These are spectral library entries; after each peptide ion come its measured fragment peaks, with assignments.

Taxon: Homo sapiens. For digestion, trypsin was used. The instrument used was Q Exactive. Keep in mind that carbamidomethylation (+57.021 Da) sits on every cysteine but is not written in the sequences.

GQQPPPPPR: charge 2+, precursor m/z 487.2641
- 120.081|83
- 126.055|57
- 130.086|97
- 133.058|72
- 136.075|16
- 143.117|64
- 147.113|118
- 152.034|37
- 158.092|38 a2
- 167.118|14 int. PP-CO
- 169.063|198 b2-NH3
- 175.119|145 y1
- 176.104|48
- 181.097|21
- 186.087|266 b2
- 195.112|44 int. PP
- 203.114|51
- 209.090|54
- 221.129|21
- 233.642|80 y4++
- 235.118|19
- 240.098|60
- 244.093|21
- 246.180|15
- 250.017|157
- 253.129|65
- 255.146|34 y2-NH3
- 260.039|146
- 262.082|16
- 269.159|17
- 280.092|24
- 282.168|368 y5++
- 297.123|107
- 299.173|19
- 310.020|21
- 314.146|71 b3
- 327.168|17
- 330.694|239 y6++
- 369.223|74 y3
- 385.720|47
- 437.224|66
- 466.277|349 y4
- 478.267|141
- 563.329|539 y5
- 629.362|120
- 660.381|999 y6
- 705.355|92
- 771.418|83 y7-NH3
- 776.393|121
Match probability: 99%

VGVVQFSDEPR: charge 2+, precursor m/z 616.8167
- 120.080|62 imm F
- 129.102|186 a2
- 136.076|246
- 138.091|22
- 141.102|33
- 147.112|100
- 157.097|228 b2
- 163.254|31
- 169.097|31
- 171.149|64
- 175.119|157 y1
- 186.123|109
- 199.980|26
- 211.143|301
- 228.134|207 int. VQ
- 234.145|52
- 248.163|31
- 256.165|774 b3
- 272.171|942 y2
- 306.145|127
- 327.238|72 a4
- 355.233|34 b4
- 401.215|319 y3
- 407.704|69
- 516.238|61 y4
- 603.269|396 y5
- 750.340|999 y6
- 814.404|152 b8-H2O
- 861.369|354 y7-NH3
- 878.396|948 y7
- 977.469|626 y8
Match probability: 99%

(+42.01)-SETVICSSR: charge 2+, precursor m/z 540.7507
- 120.080|29
- 123.988|37
- 128.445|27
- 130.058|151
- 131.081|43
- 131.287|20
- 133.059|155
- 135.048|25
- 136.075|294
- 144.047|106
- 147.112|40
- 151.042|36
- 156.077|148
- 159.076|50
- 160.042|103
- 167.019|194
- 173.128|195
- 175.118|108 y1
- 176.020|23
- 178.053|825
- 182.081|43
- 185.164|666
- 186.087|23
- 194.048|88
- 195.077|24
- 197.129|26
- 199.071|28
- 201.123|181
- 203.120|49
- 206.030|30
- 210.025|700
- 211.009|225
- 213.159|632
- 214.071|304
- 216.134|145
- 220.092|39
- 230.113|293
- 237.123|151
- 239.102|102
- 241.082|168 b2-H2O
- 247.107|40
- 250.056|33
- 255.145|24
- 259.095|30 b2
- 262.149|39 y2
- 265.118|114
- 270.181|94
- 272.171|456
- 283.140|127
- 293.111|108
- 295.116|122
- 301.057|35
- 324.118|27
- 328.112|139
- 329.182|45
- 334.139|107
- 342.129|440 b3-H2O
- 344.228|126
- 349.184|34 y3
- 360.141|58 b3
- 379.172|41
- 394.187|27
- 396.223|37
- 401.227|181
- 423.198|99
- 441.199|123 b4-H2O
- 492.186|48 y4-NH3
- 509.213|352 y4
- 519.249|57
- 622.296|999 y5
- 703.378|145
- 721.362|260 y6
Match probability: 99%